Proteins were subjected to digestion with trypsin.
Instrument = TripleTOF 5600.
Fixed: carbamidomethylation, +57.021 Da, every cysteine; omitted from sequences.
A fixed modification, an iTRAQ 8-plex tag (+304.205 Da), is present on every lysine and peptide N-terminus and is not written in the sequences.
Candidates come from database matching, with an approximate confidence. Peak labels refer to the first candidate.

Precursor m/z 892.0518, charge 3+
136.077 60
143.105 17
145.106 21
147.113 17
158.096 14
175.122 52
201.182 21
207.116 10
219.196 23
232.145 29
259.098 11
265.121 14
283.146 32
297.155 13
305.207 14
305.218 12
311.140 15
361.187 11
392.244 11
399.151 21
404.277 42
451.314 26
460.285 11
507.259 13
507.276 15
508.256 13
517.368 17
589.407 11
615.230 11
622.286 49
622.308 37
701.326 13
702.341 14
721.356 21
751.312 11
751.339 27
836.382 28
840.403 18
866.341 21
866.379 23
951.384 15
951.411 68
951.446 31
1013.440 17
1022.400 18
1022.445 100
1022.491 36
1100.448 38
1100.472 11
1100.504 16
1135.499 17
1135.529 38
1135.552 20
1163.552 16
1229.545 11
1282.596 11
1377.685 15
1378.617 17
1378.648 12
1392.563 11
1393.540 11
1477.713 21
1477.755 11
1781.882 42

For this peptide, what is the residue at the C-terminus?
Arginine, written R.

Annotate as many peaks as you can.
175.122: y1 +R; 361.187: y3 +EG; 508.256: y4 +F; 622.286: y5 +N; 751.339: y6 +E; 866.379: y7 +D; 1013.440: y8 +F; 1100.472: y9 +S; 1392.563: y11 +YE; 392.244: b1 +S; 507.276: b2 +D; 622.308: b3 +D; 721.356: b4 +V; 836.382: b5 +D; 951.411: b6 +D; 1022.445: b7 +A; 1135.552: b8 +I; 1282.596: b9 +F; 283.146: int(FY-CO); 311.140: int(FY); 136.077: imm Y

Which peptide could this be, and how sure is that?
SDDVDDAIFYESFDENFEGR (prob. 0.99)

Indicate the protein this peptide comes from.
Calnexin homolog (Ahy_A03g012339, A0A445DT61), residues 29 to 48 (other genes whose proteins hold it: 1).

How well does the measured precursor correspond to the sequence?
From the calculated m/z, 892.0627, an error of -12.2 ppm follows.

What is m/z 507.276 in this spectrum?
Ion b2 is the peak at m/z 507.276: the first 2 residues (SD), charge 1+.

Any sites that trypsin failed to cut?
No missed sites.